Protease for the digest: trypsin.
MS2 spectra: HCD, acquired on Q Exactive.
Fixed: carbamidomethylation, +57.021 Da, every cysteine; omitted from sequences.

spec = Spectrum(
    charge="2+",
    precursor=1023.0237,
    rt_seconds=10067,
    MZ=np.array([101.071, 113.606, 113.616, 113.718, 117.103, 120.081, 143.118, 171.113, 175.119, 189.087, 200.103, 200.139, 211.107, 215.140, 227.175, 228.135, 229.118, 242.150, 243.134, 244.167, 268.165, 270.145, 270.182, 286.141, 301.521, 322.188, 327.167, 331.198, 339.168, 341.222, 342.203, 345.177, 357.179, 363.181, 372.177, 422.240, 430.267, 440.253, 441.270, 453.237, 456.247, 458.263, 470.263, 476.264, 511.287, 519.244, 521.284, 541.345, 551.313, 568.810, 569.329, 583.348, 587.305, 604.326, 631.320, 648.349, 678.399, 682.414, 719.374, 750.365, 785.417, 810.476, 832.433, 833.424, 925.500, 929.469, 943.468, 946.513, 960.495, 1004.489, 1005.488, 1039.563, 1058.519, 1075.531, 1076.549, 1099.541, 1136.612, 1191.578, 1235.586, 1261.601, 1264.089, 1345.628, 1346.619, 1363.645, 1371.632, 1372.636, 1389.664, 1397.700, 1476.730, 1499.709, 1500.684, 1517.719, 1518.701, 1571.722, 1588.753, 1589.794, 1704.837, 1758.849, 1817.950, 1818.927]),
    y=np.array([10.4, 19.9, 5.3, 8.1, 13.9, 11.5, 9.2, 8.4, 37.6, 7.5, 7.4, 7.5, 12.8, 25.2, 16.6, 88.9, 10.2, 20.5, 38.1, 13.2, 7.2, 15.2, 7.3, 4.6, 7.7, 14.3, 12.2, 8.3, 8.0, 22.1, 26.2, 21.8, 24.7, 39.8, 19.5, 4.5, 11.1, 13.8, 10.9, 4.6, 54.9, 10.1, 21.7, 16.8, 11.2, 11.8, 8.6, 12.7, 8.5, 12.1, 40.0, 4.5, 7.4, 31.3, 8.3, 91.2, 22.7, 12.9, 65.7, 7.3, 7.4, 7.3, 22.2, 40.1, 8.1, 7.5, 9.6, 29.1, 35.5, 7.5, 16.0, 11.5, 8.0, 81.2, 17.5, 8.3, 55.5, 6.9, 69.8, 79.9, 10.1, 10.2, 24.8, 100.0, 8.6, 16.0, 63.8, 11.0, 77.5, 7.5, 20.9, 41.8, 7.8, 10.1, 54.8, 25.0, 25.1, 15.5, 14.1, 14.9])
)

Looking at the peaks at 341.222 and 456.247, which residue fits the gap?
For a gap of 115.025, the match is aspartate (D), with residue mass 115.027.

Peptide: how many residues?
Length: 17 residues.

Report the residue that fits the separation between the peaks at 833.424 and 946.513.
The gap is 113.089, which matches leucine or isoleucine (L/I), residue mass 113.084.

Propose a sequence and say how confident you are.
1) VQLDIIQCELNAPTQFR: 99%

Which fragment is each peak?
1363.65 is y11+; 648.35 is y5+; 228.14 is b2+; 1476.73 is y12+; 1235.59 is y10+; 456.25 is b4+; 833.42 is y7+; 569.33 is b5+; 243.13 is int(EL); 175.12 is y1+; 946.51 is y8+; 342.20 is int(LDI); 215.14 is int(EL-CO); 1704.84 is y14+; 1346.62 is y11-NH3+; 357.18 is int(QLD); 341.22 is b3+; 470.26 is int(QLDI); 242.15 is int(QL); 227.18 is int(II); 270.15 is int(APT); 322.19 is y2+; 682.41 is b6+; 211.11 is b2-NH3+; 327.17 is int(PTQ); 120.08 is imm. F; 1397.70 is b12+; 101.07 is imm. Q; 229.12 is int(LD); 1345.63 is y11-H2O+; 551.31 is b5-H2O+; 1099.54 is b9+; 631.32 is y5-NH3+; 1058.52 is y9-NH3+; 200.14 is a2+; 810.48 is b7+